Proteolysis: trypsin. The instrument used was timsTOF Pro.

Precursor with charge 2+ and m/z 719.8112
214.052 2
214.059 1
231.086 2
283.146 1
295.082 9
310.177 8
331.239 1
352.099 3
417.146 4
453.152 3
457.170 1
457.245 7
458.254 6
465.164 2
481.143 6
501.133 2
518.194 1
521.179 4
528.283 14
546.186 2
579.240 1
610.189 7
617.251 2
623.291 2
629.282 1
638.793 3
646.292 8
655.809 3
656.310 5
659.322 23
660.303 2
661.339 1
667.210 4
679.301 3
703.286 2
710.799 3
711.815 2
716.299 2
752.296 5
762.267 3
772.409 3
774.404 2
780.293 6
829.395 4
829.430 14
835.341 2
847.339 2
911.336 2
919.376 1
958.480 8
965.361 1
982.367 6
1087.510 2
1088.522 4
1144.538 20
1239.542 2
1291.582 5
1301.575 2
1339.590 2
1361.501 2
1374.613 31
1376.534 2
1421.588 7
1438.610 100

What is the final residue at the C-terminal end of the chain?
Lysine, K.

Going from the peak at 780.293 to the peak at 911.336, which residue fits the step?
Spacing 131.043 -> methionine (M), residue mass 131.040.

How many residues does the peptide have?
Residue count: 12.

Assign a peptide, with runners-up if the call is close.
  M(ox)M(ox)GEEGIMAFYK (prob. 99%)

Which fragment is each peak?
295.082 (b2) | 310.177 (y2) | 352.099 (b3) | 417.146 (b4-64) | 453.152 (a4) | 457.245 (y3) | 481.143 (b4) | 528.283 (y4) | 546.186 (b5-64) | 610.189 (b5) | 646.292 (y11^2) | 659.322 (y5) | 667.210 (b6) | 710.799 (p-18^2) | 752.296 (a7) | 772.409 (y6) | 780.293 (b7) | 829.430 (y7) | 847.339 (b8-64) | 911.336 (b8) | 958.480 (y8) | 982.367 (b9) | 1087.510 (y9) | 1144.538 (y10) | 1291.582 (y11) | 1438.610 (p)

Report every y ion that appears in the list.
y2, y3, y4, y5, y6, y7, y8, y9, y10 and y11.